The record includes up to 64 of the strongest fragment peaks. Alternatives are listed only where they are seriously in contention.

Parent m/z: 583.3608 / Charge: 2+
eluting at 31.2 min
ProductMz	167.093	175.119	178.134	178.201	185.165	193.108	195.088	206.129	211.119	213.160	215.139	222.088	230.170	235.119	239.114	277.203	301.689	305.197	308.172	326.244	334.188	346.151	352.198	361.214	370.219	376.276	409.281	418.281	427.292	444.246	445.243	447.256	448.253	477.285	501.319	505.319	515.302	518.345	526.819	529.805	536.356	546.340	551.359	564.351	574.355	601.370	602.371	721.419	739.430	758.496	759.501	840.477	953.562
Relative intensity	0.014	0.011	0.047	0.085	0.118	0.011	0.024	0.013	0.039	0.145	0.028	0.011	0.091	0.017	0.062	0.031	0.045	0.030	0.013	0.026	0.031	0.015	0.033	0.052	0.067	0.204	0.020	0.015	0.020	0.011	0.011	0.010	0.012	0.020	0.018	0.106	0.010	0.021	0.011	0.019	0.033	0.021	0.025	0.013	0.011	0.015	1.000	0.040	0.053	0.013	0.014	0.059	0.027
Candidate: LVLTHPEK[TMT6plex]
Certainty: confident, 99%
PTMs: a TMT 6/10/11-plex tag on K8; Formula: C51[13C]4H93N12[15N]O14; Calculated monoisotopic mass: 1164.7069 Da; Intensity explained: 81%; Bond coverage: 7 of 7; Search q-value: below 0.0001; Source protein: Protein disulfide-isomerase A4 (Pdia4, P08003); Protein positions: 348-355; Taxon: Mus musculus; Stretches of unproven order: none
Peak annotations: a2 185.165; int. TH-CO 211.119; b2 213.160; int. LT 215.139; tag ion 230.170; int. HP 235.119; int. TH 239.114; b3 326.244; int. LTH-H2O 334.188; int. LTH 352.198; y4-H2O 2+ 361.214; y4 2+ 370.219; y1 376.276; b4-H2O 409.281; b4 427.292; y6 2+ 477.285; y2 505.319; y7 2+ 526.819; a5 536.356; b5-H2O 546.340; b5 564.351; prec-H2O 2+ 574.355; y3 602.371; y4-H2O 721.419; y4 739.430; y5 840.477; y6 953.562

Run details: Taxon: Mus musculus. The peptides come from proteins digested with trypsin. Fragment spectra were generated by HCD and measured on Orbitrap Fusion Lumos.